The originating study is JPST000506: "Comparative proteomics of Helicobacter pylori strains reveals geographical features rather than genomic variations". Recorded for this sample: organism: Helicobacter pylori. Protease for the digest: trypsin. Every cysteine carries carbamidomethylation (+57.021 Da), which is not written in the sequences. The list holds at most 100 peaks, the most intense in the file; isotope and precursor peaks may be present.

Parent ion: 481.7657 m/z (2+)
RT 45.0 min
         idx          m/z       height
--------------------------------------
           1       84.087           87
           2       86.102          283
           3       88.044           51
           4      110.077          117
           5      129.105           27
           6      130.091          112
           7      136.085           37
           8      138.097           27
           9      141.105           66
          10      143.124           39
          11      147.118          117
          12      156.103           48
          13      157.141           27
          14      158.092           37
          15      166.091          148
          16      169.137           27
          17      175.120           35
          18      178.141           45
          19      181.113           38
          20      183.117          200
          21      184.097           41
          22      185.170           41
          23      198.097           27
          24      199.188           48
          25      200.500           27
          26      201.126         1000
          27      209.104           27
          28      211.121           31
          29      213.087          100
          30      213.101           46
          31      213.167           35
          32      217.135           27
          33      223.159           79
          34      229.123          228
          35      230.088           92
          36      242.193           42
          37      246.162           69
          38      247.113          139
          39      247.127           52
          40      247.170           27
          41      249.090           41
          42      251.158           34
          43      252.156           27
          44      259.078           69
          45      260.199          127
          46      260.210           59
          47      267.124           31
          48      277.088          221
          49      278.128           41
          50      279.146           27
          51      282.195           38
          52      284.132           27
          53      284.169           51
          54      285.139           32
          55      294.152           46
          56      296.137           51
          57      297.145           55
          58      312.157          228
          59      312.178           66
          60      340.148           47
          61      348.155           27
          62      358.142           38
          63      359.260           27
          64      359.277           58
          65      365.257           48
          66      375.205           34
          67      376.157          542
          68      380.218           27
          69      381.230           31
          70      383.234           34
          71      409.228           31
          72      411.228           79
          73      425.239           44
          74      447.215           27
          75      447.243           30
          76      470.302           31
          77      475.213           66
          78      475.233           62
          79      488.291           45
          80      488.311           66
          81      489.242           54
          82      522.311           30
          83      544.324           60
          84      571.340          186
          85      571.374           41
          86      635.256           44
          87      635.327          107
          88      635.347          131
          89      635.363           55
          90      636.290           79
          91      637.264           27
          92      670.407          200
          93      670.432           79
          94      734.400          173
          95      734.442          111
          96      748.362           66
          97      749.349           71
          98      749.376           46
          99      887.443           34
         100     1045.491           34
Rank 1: DLVM[Oxidation]EVIK
Posterior probability: 0.99
Mods: oxidation on M4
Bond coverage: 6 of 7
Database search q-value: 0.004
Order taken from the database: D1-L2
Matched peaks: y1-H2O (129.105), y1-NH3 (130.091), y1 (147.118), a2 (201.126), b2 (229.123), y2 (260.199), int(VM[Oxidation]E-H2O) (358.142), y3 (359.260), int(VM[Oxidation]E) (376.157), b4-CH4SO (411.228), y4-H2O (470.302), b4 (475.213), int(VM[Oxidation]EV) (475.233), y4 (488.311), int(LVM[Oxidation]E) (489.242), y5-CH4SO (571.340), y5 (635.347), y6 (734.400)